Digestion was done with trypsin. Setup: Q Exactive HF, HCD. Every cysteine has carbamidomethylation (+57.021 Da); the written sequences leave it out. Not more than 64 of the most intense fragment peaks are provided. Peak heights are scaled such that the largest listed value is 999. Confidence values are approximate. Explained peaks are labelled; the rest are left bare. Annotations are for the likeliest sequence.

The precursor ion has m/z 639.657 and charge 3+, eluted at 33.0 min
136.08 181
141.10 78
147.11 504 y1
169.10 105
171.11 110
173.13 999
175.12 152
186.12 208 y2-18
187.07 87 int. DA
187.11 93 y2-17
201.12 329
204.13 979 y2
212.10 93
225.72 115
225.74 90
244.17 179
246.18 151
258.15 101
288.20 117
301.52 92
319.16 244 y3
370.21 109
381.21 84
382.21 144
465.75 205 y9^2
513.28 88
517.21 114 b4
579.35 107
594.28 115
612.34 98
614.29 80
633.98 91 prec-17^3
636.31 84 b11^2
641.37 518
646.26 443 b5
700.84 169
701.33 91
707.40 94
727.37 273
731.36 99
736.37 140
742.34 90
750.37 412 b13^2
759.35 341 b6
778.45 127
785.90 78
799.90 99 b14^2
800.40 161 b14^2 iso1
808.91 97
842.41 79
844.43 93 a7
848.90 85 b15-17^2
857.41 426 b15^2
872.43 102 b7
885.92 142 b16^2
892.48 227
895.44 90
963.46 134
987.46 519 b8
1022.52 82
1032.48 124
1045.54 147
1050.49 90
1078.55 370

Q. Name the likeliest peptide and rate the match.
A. RACEELIDAGRVEVN[Deamidated]GK, probability 0.99

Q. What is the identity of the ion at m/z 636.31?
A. m/z 636.31, ion b11^2, the first 11 residues (RACEELIDAGR), charge 2+.